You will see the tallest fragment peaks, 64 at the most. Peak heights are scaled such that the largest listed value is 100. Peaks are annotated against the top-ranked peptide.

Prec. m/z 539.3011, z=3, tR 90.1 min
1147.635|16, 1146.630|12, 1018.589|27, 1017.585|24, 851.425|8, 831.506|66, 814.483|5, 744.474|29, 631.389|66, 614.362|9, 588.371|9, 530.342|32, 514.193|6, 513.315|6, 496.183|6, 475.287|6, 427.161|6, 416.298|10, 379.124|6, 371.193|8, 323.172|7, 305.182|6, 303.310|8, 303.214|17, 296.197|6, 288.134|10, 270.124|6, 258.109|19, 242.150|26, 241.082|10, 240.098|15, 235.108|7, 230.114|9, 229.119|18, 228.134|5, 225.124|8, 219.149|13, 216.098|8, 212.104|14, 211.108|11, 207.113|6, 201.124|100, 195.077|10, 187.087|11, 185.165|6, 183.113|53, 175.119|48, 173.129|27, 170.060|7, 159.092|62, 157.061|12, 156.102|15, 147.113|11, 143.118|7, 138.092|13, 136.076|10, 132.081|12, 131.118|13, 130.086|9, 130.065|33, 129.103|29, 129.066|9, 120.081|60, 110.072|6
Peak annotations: {"175.119": "y(1) +R", "303.214": "y(2) +K", "416.298": "y(3) +I", "530.342": "y(4) +N", "631.389": "y(5) +T", "744.474": "y(6) +L", "831.506": "y(7) +S", "1017.585": "y(8) +W", "1146.630": "y(9) +E", "229.119": "b(2) +EV", "513.315": "y(4)-NH3", "614.362": "y(5)-NH3", "814.483": "y(7)-NH3", "211.108": "b(2)-H2O", "201.124": "a(2)", "216.098": "internal TN", "228.134": "internal NI", "230.114": "internal QE-CO", "240.098": "internal QE-H2O", "242.150": "internal IQ", "258.109": "internal QE", "371.193": "internal IQE", "159.092": "imm. W", "1018.589": "y(8) M+1", "1147.635": "y(9) M+1"}
Sequence: EVIQEWSLTNIKR (prob. 0.99)
Mods: none
Formula: C72H118N20O22
Mass error: +5.3 ppm
Explained intensity: 57%
Backbone bonds with an ion: 10 of 12
Organism: Mus musculus
Neutral mass: 1614.881 Da

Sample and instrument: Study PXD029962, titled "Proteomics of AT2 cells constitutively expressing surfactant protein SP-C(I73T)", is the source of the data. The analysed material came from Mus musculus. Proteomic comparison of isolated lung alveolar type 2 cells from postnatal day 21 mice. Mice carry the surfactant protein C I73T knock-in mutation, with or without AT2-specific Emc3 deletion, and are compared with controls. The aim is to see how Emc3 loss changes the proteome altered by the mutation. Conditions of this sample: strain: C57BL/6J; material: isolated lung alveolar type 2 cells; genotype: wild type (WT/CreERT). The proteins underwent trypsin digestion. Spectra from Q Exactive HF, fragmentation method HCD.